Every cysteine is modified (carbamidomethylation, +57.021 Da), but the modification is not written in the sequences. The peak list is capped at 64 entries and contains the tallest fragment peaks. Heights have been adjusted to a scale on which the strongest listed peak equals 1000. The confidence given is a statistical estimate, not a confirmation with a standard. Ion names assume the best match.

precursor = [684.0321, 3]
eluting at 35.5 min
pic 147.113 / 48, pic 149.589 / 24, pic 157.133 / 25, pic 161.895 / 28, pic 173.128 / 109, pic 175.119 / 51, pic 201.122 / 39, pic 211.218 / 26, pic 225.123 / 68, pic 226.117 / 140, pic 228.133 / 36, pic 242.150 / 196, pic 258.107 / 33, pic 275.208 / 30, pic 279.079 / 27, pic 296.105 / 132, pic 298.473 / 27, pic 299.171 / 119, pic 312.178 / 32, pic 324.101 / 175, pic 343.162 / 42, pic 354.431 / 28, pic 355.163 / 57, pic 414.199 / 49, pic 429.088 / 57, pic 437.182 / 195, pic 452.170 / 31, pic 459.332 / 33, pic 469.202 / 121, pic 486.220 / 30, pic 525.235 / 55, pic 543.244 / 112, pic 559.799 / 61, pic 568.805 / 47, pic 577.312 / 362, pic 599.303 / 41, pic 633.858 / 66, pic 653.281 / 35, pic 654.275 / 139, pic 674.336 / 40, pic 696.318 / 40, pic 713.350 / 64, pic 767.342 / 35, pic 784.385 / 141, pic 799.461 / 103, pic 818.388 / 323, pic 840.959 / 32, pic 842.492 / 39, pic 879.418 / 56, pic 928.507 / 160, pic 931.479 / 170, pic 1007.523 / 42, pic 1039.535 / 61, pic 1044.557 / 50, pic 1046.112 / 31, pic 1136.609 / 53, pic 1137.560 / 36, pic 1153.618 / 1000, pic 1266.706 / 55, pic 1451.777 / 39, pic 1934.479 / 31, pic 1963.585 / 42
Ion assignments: [(147.113, "y1"), (225.123, "b2-NH3"), (226.117, "int. PQ"), (228.133, "int. IN"), (242.150, "b2"), (258.107, "int. QE"), (275.208, "y2"), (299.171, "int. INA"), (343.162, "int. DIN"), (355.163, "int. PQE"), (414.199, "int. DINA"), (459.332, "y4"), (469.202, "int. PQEN"), (486.220, "b4"), (568.805, "y10-NH3++"), (577.312, "y10++"), (599.303, "b5"), (633.858, "y11++"), (696.318, "b6-NH3"), (713.350, "b6"), (784.385, "b7"), (799.461, "y7"), (928.507, "y8"), (1039.535, "y9-NH3"), (1136.609, "y10-NH3"), (1153.618, "y10"), (1266.706, "y11"), (1451.777, "y13")]
Top hit: LQEDINALPQENPEALKK (99%)
Formula: C89H148N24O31
Monoisotopic mass: 2049.0742 Da
Error: +0.1 ppm
Explained intensity: 58%
Cleavages seen: 11 of 17
Source protein: Erythrocyte membrane pfemp3, related protein (TGGT1_268580, S7WKR9)
Location: 381-398
Protein's organism: Toxoplasma gondii

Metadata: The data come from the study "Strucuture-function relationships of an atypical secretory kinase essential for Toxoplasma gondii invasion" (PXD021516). Material from Toxoplasma gondii GT1 was analysed. The sample was digested using trypsin. The instrument in this experiment was Q Exactive Plus.